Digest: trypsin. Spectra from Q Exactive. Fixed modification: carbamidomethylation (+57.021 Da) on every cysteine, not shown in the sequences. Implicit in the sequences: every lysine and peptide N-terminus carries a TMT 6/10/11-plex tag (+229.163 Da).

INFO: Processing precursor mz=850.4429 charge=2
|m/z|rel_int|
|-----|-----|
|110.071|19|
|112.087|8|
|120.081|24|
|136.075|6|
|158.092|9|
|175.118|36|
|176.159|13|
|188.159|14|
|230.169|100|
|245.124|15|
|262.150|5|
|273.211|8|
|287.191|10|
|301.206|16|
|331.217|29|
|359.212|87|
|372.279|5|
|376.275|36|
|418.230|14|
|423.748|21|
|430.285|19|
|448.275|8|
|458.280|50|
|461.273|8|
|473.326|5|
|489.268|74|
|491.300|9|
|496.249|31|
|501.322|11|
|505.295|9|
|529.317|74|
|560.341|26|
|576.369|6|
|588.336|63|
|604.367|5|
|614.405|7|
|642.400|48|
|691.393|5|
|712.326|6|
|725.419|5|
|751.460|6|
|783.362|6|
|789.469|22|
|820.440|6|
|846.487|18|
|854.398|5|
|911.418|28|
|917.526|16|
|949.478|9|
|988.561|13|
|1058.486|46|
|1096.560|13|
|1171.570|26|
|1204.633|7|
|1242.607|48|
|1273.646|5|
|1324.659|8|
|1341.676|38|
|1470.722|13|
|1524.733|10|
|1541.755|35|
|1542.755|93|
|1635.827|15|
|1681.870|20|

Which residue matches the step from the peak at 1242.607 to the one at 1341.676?
Gap of 99.069 observed, consistent with residue mass 99.068 for valine (V).

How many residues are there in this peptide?
14 residues.

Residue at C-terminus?
R, that is, arginine.

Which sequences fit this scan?
#1 EVAIFGAASESFSR | 99%

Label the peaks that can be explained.
230.17 [whole tag]; 359.21 [b1]; 529.32 [b3]; 458.28 [b2]; 1242.61 [y12]; 642.40 [b4]; 1058.49 [y10]; 1341.68 [y13]; 175.12 [y1]; 496.25 [y4]; 331.22 [a1]; 911.42 [y9]; 1171.57 [y11]; 120.08 [imm(F)]; 789.47 [b5]; 430.29 [a2]; 846.49 [b6]; 917.53 [b7]; 245.12 [y2-NH3]; 988.56 [b8]; 501.32 [a3]; 158.09 [y1-NH3]; 1324.66 [y13-NH3]; 112.09 [imm(R-NH3)]; 614.41 [a4]; 1204.63 [b10]; 783.36 [y7]; 712.33 [y6]; 854.40 [y8]; 262.15 [y2]; 1273.65 [b11-H2O]